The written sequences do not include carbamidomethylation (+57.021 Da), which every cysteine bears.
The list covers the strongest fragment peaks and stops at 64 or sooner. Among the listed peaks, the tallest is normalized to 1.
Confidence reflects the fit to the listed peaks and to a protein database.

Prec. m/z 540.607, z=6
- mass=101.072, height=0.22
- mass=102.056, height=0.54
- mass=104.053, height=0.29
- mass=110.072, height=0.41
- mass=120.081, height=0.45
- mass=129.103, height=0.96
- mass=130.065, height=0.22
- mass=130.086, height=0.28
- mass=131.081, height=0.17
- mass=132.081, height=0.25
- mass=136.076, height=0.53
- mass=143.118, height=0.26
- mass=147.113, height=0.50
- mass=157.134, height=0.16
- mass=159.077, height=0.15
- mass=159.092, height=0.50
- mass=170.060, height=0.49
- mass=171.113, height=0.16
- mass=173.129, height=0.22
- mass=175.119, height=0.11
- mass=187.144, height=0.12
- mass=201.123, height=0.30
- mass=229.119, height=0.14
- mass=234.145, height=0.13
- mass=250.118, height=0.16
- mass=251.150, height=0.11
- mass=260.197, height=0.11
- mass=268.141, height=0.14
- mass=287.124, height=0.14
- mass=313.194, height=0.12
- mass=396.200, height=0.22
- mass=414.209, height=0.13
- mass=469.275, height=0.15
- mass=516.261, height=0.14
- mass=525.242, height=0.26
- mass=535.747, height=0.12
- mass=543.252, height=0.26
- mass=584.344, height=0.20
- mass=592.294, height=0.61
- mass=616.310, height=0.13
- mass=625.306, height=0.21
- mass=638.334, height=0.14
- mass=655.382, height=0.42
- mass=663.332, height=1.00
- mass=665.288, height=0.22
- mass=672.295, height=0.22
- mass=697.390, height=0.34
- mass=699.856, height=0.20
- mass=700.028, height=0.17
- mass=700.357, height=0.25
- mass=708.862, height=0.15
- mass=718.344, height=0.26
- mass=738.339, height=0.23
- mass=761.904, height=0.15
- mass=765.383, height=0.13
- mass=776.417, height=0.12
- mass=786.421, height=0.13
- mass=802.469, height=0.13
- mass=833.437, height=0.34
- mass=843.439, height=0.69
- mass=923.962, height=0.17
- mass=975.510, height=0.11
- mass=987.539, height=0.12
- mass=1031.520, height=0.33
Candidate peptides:
1) ERQEEQSAAIHISETLEQKPHFESSTVK (0.90)
Elemental formula: C138H220N40O50
Matched intensity: 35%
Bond coverage: 7 of 27
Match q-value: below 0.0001
Source protein: Band 4.1-like protein 3 (EPB41L3, Q9Y2J2)
Location: 925-952
Species: Homo sapiens
Neutral mass: 3237.598 Da
Order not shown by the fragments: E1-Q3, Q6-I12, S13-L16, E17-K19, P20-V27
Matched peaks:
129.103 → y1-H2O
102.056 → a1
147.113 → y1
120.081 → imm(F)
110.072 → imm(H)
1031.520 → y9
130.086 → y1-NH3
525.242 → b4-H2O
543.252 → b4
700.357 → y12-H2O²⁺+i
396.200 → b3-H2O
672.295 → b5
101.072 → imm(Q)
699.856 → y12-H2O²⁺
923.962 → y16²⁺
708.862 → y12²⁺
516.261 → y9²⁺
268.141 → b2-H2O
616.310 → y16³⁺
414.209 → b3
Probably mixed in: KADIGVAMGIAGSDVSK/3 at m/z 540.29, with y2 234.145, b6 584.344, y6 592.294, b7 655.382, y7 663.332, y8 776.417, b8 786.421, y9 833.437, b9 843.439

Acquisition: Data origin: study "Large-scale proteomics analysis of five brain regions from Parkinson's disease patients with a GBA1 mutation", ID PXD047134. The sample originates from Homo sapiens. Experimental condition: material: brain tissue; clinical group: idiopathic Parkinson's disease. Proteolytic enzyme: trypsin. How were the spectra acquired? On Q Exactive HF, using HCD.